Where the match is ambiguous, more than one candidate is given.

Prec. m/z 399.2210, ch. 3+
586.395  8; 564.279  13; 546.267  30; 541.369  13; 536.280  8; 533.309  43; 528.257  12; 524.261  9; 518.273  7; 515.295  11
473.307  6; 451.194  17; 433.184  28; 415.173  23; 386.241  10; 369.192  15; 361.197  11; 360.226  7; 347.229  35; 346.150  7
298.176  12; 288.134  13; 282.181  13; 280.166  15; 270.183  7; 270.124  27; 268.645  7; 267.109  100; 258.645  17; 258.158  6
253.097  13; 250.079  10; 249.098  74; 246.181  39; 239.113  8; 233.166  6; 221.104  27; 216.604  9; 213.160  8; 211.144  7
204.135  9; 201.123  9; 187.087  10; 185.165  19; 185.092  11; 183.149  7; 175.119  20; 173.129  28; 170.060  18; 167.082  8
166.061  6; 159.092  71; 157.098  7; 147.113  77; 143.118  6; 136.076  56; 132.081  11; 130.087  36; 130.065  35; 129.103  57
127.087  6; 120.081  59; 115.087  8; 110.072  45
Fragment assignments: 110.072 -> immonium H, 129.103 -> y1-H2O, 130.087 -> y1-NH3, 147.113 -> y1, 157.098 -> internal PS-CO, 159.092 -> immonium W, 167.082 -> internal PS-H2O, 173.129 -> internal SL-CO, 185.092 -> internal PS, 185.165 -> internal LV-CO, 201.123 -> internal SL, 213.160 -> internal LV, 239.113 -> a2, 246.181 -> y2, 249.098 -> b2-H2O, 258.645 -> y4-NH3^2, 267.109 -> b2, 270.124 -> internal WT-H2O, 280.166 -> internal PSL-H2O, 288.134 -> internal WT, 298.176 -> internal PSL, 346.150 -> b3-H2O, 347.229 -> y3, 433.184 -> b4-H2O, 451.194 -> b4, 515.295 -> y4-H2O, 533.309 -> y4, 536.280 -> a5, 546.267 -> b5-H2O, 564.279 -> b5
Peptide matches:
1. EHPSLVWTVK: firm
Calculated mass: 1194.6397 Da
Precursor mass error: +1.2 ppm
Backbone bonds with an ion: 7 of 9
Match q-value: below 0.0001
Source protein: Protein arg-6, mitochondrial (arg-6, P54898)
Organism: Neurospora crassa

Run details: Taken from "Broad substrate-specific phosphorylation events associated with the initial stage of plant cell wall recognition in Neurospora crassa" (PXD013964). The biological source of the sample is Neurospora crassa. Conditions of this sample: strain: FGSC 2489; genotype: wild type; medium: Vogel's salts, pre-grown on 2% sucrose; treatment: D-galacturonic acid + L-rhamnose; dose: 1 mM each; time: 2 minute. Proteolytic enzyme: trypsin. Instrument: Q Exactive.